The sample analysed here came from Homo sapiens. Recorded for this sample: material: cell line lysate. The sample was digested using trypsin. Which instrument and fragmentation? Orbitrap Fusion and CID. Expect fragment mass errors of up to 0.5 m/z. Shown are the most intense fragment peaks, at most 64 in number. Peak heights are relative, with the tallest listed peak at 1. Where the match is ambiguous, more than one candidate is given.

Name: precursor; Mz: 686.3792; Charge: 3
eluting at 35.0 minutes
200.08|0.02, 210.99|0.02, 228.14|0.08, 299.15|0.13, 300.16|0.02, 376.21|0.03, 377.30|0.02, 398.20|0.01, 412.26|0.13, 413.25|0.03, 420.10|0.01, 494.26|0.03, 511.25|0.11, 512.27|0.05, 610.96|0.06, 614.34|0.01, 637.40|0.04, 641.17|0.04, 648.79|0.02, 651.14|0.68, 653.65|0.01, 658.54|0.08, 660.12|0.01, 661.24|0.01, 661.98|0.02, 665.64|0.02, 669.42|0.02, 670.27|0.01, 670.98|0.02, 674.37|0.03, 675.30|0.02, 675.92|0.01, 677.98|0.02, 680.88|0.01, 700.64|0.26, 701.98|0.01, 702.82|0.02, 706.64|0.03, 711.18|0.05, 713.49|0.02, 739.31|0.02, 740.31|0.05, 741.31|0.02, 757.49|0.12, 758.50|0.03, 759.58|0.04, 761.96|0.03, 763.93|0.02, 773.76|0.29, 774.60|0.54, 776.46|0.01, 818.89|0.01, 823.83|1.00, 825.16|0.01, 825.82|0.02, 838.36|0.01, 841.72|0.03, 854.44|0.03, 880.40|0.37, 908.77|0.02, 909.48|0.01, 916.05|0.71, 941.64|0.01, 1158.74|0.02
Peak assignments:
mz,ion
823.83,y12(2+)
651.14,y9(2+)
880.40,y13(2+)
773.76,y11(2+)
700.64,y10(2+)
412.26,b4
299.15,b3
757.49,b7
511.25,b5
658.54,b6
228.14,b2
512.27,b5 13C
711.18,b13(2+)
637.40,y3
758.50,b7 13C
376.21,y1
854.44,b8
413.25,b4 13C
841.72,b15(2+)
200.08,a2
Rank 1: NIAIVFVPC[Carbamidomethyl]GHLVTC[Carbamidomethyl]K[TMT6plex] - 0.99
Modified residues: carbamidomethylation on C9, carbamidomethylation on C15 and a TMT 6/10/11-plex tag on K16
Calculated monoisotopic mass: 2056.1165 Da
Mass error: -0.3 ppm
Bond coverage: 9 of 15
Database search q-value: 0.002
Organism: Homo sapiens